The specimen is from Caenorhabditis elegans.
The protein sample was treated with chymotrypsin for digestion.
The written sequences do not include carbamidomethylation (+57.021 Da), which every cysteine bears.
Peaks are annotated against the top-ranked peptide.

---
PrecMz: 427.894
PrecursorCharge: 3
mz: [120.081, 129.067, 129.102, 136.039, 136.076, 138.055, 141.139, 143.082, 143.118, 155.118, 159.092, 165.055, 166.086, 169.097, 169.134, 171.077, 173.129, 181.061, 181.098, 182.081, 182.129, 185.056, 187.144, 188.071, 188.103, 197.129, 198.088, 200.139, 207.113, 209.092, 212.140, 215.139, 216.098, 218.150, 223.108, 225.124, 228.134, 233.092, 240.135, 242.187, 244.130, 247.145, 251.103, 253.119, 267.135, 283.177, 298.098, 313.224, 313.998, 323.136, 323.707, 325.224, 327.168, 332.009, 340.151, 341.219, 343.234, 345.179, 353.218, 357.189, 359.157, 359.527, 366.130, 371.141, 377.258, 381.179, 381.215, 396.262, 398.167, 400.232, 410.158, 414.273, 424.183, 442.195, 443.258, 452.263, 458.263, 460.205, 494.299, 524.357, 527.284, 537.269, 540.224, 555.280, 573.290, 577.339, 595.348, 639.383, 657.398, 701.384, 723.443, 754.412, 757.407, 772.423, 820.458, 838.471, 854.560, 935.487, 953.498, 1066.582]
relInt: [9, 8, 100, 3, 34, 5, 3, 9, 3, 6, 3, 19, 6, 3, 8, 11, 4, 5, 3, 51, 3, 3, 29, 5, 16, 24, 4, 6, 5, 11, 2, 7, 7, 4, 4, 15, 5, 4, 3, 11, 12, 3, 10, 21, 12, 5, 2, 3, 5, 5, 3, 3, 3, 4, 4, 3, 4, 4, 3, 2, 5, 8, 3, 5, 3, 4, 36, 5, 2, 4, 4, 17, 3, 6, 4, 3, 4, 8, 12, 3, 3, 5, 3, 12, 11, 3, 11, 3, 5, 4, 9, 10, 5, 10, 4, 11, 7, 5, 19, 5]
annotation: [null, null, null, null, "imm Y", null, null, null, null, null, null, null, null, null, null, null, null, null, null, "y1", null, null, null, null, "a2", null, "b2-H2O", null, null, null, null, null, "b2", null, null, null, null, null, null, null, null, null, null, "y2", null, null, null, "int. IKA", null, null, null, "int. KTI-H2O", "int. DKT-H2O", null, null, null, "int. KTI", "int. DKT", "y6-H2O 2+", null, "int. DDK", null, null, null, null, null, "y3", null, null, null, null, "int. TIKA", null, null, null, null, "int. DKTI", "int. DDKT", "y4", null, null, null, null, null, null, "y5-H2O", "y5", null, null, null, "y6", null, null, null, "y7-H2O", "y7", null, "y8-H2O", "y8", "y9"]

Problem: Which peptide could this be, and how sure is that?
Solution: NTLDDKTIKAY
ID confidence: 99%